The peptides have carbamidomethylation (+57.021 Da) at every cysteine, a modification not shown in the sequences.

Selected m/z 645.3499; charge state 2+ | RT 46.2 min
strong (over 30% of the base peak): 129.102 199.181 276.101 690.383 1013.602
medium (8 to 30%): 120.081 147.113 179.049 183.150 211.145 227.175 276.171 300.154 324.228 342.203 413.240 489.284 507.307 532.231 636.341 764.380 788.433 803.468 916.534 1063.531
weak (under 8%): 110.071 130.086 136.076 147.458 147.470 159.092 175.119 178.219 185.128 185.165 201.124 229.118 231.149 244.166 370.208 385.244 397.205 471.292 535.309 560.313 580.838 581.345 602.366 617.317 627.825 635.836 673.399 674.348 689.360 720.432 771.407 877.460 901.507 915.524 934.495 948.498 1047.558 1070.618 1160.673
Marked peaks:
| m/z | ion |
|---|---|
| 120.081 | F immonium |
| 179.049 | y1 |
| 199.181 | a2 |
| 227.175 | b2 |
| 276.101 | y2 |
| 300.154 | internal LDA |
| 342.203 | b3 |
| 385.244 | a4 |
| 413.240 | b4 |
| 489.284 | internal FKNV |
| 617.317 | y5 |
| 636.341 | precursor-H2O^2 |
| 673.399 | b6 |
| 764.380 | y6 |
| 877.460 | y7 |
| 915.524 | b8 |
| 948.498 | y8 |
| 1063.531 | y9 |
Candidate: ILDAIFKNVPC [confident]
Precursor error: +0.2 ppm
Bond coverage: 8 of 10
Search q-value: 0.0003
Neutral mass: 1288.685 Da
Specificity: one end was not made by the enzyme

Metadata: The sample: run type: standard; material: synthetic tryptic peptide pool. Acquired on Orbitrap Fusion ETD with HCD. Source: synthetic peptides.